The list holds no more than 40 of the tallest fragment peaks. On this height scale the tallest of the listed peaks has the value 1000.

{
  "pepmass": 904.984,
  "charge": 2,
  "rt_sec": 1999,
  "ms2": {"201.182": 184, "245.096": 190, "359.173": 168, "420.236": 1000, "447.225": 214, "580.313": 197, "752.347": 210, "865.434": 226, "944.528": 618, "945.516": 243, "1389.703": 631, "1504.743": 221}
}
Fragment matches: {"b1": 420.236, "y6": 580.313, "b5": 752.347, "b6": 865.434, "y10": 944.528, "y15": 1389.703}
ID: [+304.2054]-DGMSGLPGPIGPPGPR
Posterior probability: 0.90
Lower-ranked matches: none
PTMs: an iTRAQ 8-plex tag on the N-terminus | Theoretical neutral mass: 1807.9558 Da | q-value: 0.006 | From protein: Collagen type I alpha 1 (COLlA1, E2GK07) | Protein positions: 1138-1153 | Species: Ctenopharyngodon idella | Neutral mass: 1807.953 Da

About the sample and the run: The sample was digested using trypsin. The measurements were made on Q Exactive.